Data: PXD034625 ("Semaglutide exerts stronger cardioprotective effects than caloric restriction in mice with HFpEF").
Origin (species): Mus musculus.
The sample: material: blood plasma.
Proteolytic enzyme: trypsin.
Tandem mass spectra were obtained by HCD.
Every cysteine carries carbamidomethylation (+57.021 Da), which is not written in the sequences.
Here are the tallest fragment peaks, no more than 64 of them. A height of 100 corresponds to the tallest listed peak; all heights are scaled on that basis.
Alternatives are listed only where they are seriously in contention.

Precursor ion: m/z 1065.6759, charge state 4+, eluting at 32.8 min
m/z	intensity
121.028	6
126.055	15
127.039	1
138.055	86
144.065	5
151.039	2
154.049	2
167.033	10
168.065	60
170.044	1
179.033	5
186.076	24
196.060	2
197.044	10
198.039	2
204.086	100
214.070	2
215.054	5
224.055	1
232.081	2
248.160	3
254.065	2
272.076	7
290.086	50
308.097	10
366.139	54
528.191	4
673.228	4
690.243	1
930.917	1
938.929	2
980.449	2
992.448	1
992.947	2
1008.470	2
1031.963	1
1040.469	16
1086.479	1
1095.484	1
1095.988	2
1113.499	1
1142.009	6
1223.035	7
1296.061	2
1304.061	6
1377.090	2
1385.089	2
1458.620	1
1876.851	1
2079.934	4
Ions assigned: no assignments
Candidate: unidentified